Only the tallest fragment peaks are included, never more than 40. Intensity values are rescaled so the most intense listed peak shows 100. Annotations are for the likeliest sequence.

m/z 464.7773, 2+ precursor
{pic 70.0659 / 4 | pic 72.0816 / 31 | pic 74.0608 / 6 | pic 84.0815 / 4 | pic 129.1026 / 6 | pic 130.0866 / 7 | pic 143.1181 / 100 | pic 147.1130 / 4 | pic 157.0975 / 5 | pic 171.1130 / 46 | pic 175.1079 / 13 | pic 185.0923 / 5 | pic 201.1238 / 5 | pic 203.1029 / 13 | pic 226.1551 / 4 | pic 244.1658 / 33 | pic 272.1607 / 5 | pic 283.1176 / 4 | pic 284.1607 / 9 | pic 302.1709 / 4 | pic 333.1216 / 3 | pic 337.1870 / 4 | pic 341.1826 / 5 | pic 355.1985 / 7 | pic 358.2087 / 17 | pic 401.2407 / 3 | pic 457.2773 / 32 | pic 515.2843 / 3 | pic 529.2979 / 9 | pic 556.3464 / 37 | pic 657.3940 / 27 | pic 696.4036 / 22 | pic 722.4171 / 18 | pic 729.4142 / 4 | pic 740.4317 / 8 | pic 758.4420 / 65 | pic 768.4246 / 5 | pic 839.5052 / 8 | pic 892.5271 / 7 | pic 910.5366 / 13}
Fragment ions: [(147.1130, "y1 +K"), (244.1658, "y2 +P"), (358.2087, "y3 +N"), (457.2773, "y4 +V"), (556.3464, "y5 +V"), (657.3940, "y6 +T"), (758.4420, "y7 +T"), (171.1130, "b2 +AV"), (272.1607, "b3 +T"), (129.1026, "y1-18"), (130.0866, "y1-17"), (226.1551, "y2-18"), (341.1826, "y3-17"), (740.4317, "y7-18"), (839.5052, "y8-18"), (355.1985, "b4-18"), (143.1181, "a2"), (175.1079, "internal-TT-28"), (185.0923, "internal-TT-18"), (201.1238, "internal-VT"), (203.1029, "internal-TT"), (284.1607, "internal-VTT-18"), (302.1709, "internal-VTT"), (401.2407, "internal-VTTV"), (70.0659, "immonium P"), (72.0816, "immonium V"), (74.0608, "immonium T"), (84.0815, "immonium K-17")]
Possible peptides:
1) AVTTVVNPK (confidence 0.99)
Modified residues: none; Chemical formula: C41H73N11O13; Backbone bonds with an ion: 7 of 8; Protein match: Integrin beta-1 (ITGB1, P05556); Residues: 786-794; Observed mass: 927.540 Da

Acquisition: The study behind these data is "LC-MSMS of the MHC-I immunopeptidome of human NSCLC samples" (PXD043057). The biological source of the sample is Homo sapiens. The sample: material: lung tumor tissue; clinical group: non-small cell lung carcinoma; extract: MHC class I immunoprecipitation (W6/32), eluted peptides. There was no protease digestion in this experiment. MS/MS acquired on orbitrap.